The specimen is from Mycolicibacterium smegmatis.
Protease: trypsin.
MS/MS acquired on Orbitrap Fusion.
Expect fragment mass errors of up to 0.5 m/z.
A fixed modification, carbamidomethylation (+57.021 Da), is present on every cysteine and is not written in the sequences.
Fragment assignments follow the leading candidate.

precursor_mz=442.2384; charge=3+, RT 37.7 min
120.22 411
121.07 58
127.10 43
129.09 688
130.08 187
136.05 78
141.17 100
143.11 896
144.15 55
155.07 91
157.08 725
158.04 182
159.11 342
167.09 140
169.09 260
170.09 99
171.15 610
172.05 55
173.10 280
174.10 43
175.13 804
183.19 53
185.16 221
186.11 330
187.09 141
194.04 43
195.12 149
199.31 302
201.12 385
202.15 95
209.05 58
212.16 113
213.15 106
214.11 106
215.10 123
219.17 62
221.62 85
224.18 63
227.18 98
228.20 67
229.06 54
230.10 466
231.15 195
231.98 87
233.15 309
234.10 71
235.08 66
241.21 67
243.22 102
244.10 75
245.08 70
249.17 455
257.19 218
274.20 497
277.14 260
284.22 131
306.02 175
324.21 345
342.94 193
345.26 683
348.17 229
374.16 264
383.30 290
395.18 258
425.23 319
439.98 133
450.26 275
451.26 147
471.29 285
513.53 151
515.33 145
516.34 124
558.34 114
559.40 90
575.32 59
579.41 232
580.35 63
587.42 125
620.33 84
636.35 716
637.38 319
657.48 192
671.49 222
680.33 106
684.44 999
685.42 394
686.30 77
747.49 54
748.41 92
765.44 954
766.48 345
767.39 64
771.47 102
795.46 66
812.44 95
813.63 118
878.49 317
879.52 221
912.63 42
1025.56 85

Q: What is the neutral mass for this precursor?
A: In daltons, 1323.693, from (m/z − 1.00728) × 3.

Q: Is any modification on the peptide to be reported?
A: No, none to report.

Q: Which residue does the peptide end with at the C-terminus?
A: R, arginine.

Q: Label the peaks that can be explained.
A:
765.44,y7
143.11,a2
175.13,y1
157.08,y1-H2O
636.35,y6
345.26,y3
171.15,b2
274.20,y2
120.22,imm(F)
766.48,y7 isotope
637.38,y6 isotope
878.49,y8
383.30,y7^2
173.10,y3^2
374.16,b7^2 or y7-H2O^2
579.41,y5
879.52,y8 isotope
257.19,y2-NH3
513.53,y9^2
439.98,y8^2
748.41,y7-NH3
221.62,y4^2
1025.56,y9
580.35,y5 isotope
747.49,y7-H2O

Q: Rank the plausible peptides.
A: VAEFLEGHPAVR
Certainty: 99%